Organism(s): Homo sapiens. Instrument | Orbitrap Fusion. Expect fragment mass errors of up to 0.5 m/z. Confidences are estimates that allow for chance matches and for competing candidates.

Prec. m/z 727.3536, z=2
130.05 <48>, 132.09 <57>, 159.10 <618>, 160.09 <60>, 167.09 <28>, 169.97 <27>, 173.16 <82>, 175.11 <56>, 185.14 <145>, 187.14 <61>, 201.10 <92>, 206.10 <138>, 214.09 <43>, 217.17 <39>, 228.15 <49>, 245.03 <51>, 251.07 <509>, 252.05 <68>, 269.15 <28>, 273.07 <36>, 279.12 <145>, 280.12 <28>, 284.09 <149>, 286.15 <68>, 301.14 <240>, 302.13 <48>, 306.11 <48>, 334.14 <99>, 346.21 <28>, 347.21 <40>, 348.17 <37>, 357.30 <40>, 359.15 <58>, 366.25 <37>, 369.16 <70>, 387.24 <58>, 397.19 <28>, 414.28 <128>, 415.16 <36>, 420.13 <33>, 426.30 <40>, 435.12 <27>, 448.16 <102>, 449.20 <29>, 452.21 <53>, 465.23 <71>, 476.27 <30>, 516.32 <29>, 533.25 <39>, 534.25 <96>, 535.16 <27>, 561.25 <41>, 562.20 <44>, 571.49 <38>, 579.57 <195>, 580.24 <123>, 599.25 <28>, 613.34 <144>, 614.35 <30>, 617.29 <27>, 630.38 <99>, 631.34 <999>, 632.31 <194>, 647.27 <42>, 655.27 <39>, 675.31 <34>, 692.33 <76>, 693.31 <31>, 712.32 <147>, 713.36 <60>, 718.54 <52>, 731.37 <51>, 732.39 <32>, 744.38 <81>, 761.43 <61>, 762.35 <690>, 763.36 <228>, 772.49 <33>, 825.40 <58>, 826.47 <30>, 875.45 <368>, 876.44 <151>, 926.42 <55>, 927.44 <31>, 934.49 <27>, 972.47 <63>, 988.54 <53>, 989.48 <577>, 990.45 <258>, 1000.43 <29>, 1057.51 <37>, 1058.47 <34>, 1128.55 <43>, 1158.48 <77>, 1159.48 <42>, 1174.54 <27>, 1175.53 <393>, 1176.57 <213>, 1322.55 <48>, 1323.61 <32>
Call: MFWNLMPFTTR(+10) [high, 99%]
PTMs: a heavy SILAC label on R11
Mass error: +0.3 ppm
Share of listed intensity explained: 63%
Backbone bonds with an ion: 9 of 10
Source protein: Signal transducer and activator of transcription 5B (STAT5B, P51692)
Location: 639-649
Species: Homo sapiens
Interpreted peaks:
imm(W) 159.10
y1-H2O 167.09
y1 185.14
a2 251.07
y2-NH3 269.15
b2 279.12
y2 286.15
y3-H2O 369.16
y3 387.24
b3-NH3 448.16
b3-NH3 isotope 449.20
b3 465.23
y4-H2O 516.32
y4 534.25
y4 isotope 535.16
b4-H2O 561.25
b4-NH3 562.20
y5-H2O 613.34
y5 631.34
y5 isotope 632.31
b5-NH3 675.31
b5 692.33
b5 isotope 693.31
y6-H2O 744.38
y6 762.35
y6 isotope 763.36
y7 875.45
y7 isotope 876.44
y8-NH3 972.47
y8 989.48
y8 isotope 990.45
y9 1175.53
y9 isotope 1176.57